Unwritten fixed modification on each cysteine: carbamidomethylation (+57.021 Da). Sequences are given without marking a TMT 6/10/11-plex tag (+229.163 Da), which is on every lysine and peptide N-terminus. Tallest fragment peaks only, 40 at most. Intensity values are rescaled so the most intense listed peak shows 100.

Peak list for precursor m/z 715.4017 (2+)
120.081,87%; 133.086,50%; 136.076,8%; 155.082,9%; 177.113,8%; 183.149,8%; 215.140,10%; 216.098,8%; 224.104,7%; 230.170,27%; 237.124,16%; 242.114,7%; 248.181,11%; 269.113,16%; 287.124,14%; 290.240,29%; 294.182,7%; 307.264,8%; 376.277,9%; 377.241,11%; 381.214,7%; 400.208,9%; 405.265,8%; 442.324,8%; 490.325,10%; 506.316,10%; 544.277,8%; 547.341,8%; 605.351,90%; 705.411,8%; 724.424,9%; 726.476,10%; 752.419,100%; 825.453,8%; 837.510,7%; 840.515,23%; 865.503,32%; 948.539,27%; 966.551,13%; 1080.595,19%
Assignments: 237.124 y2 +FA; 825.453 y7; 377.241 b1 +F; 490.325 b2 +L; 605.351 b3 +D; 752.419 b4 +F; 865.503 b5 +I; 966.551 b6 +T; 1080.595 b7 +N; 948.539 b6-18; 724.424 a4; 837.510 a5; 215.140 IT internal; 216.098 TN internal; 120.081 F immonium; 230.170 tag ion
Sequence: FLDFITNIFA (99%)
Modified residues: only the fixed ones
Elemental formula: C68[13C]4H105N12[15N]O17
Error: +2.3 ppm
Share of listed intensity explained: 62%
Backbone bonds with an ion: 8 of 9
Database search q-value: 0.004
From protein: Phosphatidylinositol 5-phosphate 4-kinase type-2 gamma (PIP4K2C, Q8TBX8)
Residues the ladder does not order: F9-A10

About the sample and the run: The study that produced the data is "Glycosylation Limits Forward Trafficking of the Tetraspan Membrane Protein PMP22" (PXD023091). Sample species: Homo sapiens. Digested with trypsin. Fragmented using HCD.